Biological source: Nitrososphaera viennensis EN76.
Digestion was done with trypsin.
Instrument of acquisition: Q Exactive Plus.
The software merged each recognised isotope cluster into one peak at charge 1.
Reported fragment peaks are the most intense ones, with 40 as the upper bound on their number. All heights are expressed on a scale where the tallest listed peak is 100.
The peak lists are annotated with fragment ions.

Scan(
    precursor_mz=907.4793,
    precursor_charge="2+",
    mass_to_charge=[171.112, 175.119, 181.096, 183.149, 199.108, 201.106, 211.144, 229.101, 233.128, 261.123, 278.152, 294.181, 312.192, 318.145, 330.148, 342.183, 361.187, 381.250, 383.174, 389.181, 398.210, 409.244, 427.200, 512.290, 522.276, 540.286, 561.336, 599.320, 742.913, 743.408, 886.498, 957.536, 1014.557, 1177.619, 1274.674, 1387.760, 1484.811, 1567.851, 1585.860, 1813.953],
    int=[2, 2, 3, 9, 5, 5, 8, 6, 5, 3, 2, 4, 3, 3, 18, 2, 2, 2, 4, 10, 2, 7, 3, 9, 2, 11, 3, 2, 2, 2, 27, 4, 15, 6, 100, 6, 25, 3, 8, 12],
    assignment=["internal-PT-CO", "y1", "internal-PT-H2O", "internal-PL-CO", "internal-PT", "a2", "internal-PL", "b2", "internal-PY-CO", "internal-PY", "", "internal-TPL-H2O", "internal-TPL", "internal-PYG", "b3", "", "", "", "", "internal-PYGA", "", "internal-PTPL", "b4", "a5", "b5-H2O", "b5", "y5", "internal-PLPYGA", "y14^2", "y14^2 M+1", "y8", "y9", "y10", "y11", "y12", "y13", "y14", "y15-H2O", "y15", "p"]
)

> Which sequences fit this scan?
1. MPTPLPYGAPVETIATR: confident

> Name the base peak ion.
m/z: 1274.674 | Ion: y12 | Description: the last 12 residues (PYGAPVETIATR), charge 1+

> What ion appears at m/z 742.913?
That's y14^2 at m/z 742.913, in other words the last 14 residues (PLPYGAPVETIATR), charge 2+.